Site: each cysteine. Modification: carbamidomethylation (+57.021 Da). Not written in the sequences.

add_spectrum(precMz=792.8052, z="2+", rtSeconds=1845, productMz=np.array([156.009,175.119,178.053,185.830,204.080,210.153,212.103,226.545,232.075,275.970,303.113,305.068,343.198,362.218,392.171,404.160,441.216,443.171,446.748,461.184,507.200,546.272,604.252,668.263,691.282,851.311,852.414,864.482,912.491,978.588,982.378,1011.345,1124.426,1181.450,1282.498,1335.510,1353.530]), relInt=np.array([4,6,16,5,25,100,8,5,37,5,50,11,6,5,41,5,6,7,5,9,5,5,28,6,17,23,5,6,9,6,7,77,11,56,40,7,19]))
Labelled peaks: {"175.119": "y1", "392.171": "y3", "507.200": "y4", "604.252": "y5", "691.282": "y6", "851.311": "y7", "1011.345": "y8", "1124.426": "y9", "1181.450": "y10", "1282.498": "y11", "1353.530": "y12", "232.075": "b2", "303.113": "b3", "404.160": "b4", "461.184": "b5", "668.263": "y12-18^2+", "443.171": "b5-18", "204.080": "a2", "343.198": "int(ATGI)"}
Call: CAATGICCSPDGCR
How sure: 99%
Modifications: only the fixed ones | Chemical formula: C58H97N21O23S4 | Intensity explained: 68% | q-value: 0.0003

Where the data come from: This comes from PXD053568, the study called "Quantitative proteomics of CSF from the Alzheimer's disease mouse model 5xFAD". The sample derives from Mus musculus. Recorded for this sample: material: cerebrospinal fluid. Enzymatic digestion was performed using trypsin. Measured on Q Exactive HF (HCD).